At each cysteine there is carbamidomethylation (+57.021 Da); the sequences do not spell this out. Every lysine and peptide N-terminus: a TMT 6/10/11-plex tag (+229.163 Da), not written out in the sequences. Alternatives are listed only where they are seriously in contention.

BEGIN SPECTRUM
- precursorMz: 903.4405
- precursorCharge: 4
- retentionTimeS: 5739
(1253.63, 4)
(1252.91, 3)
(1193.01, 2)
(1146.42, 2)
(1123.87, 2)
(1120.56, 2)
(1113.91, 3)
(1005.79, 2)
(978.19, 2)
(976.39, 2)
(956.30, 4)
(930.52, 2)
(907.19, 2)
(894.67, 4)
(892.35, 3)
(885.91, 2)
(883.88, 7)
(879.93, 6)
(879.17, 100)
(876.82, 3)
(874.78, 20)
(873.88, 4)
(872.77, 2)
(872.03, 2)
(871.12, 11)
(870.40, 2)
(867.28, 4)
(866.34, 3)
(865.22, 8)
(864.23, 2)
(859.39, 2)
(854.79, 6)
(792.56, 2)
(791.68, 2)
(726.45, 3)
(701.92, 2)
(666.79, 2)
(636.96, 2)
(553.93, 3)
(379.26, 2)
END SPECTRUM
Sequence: KAEGATLSNATGAVES(ph)TSQAGDRGSVSSYDR
Confidence: 0.15
Alternative assignments: KAEGATLSNATGAVESTS(ph)QAGDRGSVSSYDR (0.15); KAEGATLSNATGAVEST(ph)SQAGDRGSVSSYDR (0.10); KAEGATLSNATGAVESTSQAGDRGS(ph)VSSYDR (0.10)
The doubt is over which residue is modified.
Precursor neutral mass: 3609.733 Da
Peak annotations (best match): y6 = 726.45, y8 = 870.40, y16^2 = 876.82, y17-H3PO4^2 = 892.35, prec-H3PO4^4 = 879.17

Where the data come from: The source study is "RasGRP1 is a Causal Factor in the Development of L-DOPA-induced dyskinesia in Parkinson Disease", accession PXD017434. The origin of the sample is Mus musculus. Experimental condition: material: striatum; treatment: L-DOPA; extract: phosphopeptide enrichment (Fe-NTA). Digestion: trypsin. Acquisition: CID on Orbitrap Fusion. Fragment tolerance: 0.5 m/z.